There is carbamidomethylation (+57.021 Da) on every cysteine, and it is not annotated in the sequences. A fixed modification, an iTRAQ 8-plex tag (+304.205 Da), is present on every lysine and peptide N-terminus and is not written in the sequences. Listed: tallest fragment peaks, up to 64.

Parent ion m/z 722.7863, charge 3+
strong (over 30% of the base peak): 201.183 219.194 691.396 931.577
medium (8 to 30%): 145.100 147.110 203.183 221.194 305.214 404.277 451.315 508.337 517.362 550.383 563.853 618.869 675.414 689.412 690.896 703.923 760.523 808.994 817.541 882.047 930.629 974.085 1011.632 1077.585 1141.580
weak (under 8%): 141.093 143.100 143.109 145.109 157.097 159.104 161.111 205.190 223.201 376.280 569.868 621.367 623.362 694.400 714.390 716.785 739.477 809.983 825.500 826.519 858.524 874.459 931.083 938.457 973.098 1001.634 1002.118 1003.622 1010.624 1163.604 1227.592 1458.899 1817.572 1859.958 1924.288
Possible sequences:
1) VIGDKDLGPIVK - 0.99
Mods: only the fixed ones; Monoisotopic mass: 2165.3552 Da; Share of listed intensity explained: 31%; Cleavages seen: 8 of 11; Neutral mass: 2165.337 Da; Residues the ladder does not order: G3-D4, K5-D6, P9-I10
Annotation:
m/z 305.214: tag ion
m/z 376.280: a1
m/z 404.277: b1
m/z 451.315: y1
m/z 517.362: b2
m/z 550.383: y2
m/z 618.869: b6++
m/z 675.414: b7++
m/z 689.412: b4
m/z 703.923: b8++
m/z 716.785: prec-H2O+++
m/z 739.477: y8++
m/z 760.523: y4
m/z 808.994: b10++
m/z 817.541: y5
m/z 825.500: y10++
m/z 858.524: b11++
m/z 882.047: y11++
m/z 930.629: y6

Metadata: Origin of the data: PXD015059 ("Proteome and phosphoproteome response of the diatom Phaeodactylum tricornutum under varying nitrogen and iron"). The sample was prepared from Phaeodactylum tricornutum. Recorded for this sample: material: cells; fraction: fraction 1. Tandem mass spectra were obtained on LTQ Orbitrap Velos.